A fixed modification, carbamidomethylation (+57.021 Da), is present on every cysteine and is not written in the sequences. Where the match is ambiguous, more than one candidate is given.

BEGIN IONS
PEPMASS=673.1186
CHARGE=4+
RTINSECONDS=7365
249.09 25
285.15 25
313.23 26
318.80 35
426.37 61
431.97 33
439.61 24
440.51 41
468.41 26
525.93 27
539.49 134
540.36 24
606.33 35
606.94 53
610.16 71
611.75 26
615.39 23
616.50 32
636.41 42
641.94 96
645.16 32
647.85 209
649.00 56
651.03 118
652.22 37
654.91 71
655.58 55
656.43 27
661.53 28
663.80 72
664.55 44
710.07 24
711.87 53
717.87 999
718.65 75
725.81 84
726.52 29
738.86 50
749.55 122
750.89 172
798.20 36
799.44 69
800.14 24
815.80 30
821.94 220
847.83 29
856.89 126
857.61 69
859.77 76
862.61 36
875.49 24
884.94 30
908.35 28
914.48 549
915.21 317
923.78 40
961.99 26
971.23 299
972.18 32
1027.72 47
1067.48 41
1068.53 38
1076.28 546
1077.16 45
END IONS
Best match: ILAAAVPLLDDFDIELTEAHHNK[Label:13C(6)15N(2)]K[Label:13C(6)15N(2)] - confident
Formula: C109[13C]12H193N27[15N]4O37
Calculated monoisotopic mass: 2688.4458 Da
Precursor mass error: -0.2 ppm
Matched intensity: 62%
From protein: 4-hydroxy-tetrahydrodipicolinate reductase (dapB, A6QGU7)
Residues: 116-139
Organism: Staphylococcus aureus
Observed mass: 2688.445 Da
Stretches of unproven order: D11-K24
Fragment assignments: y18^3 = 717.87, y15^2 = 914.48, y18^2 = 1076.28, y16^2 = 971.23, y22^3 = 821.94, y16^3 = 647.85, y19^3 = 750.89, b6 = 539.49, y14^2 = 856.89, b8 = 749.55, y16-H2O^3 = 641.94, y12^2 or b14-H2O^2 = 725.81, y17^2 = 1027.72, b7 = 636.41, y5-H2O = 661.53, b6 isotope = 540.36

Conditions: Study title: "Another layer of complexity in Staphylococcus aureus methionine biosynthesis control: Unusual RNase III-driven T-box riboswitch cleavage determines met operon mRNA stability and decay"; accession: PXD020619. The specimen is from Staphylococcus aureus subsp. aureus str. Newman. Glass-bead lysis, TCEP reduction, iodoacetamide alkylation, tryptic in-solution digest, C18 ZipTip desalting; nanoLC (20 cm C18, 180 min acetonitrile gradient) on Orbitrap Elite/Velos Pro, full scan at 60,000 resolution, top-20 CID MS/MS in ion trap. The proteins underwent trypsin digestion. The peptide ions were fragmented by CID. Fragment m/z values are accurate only to about 0.5.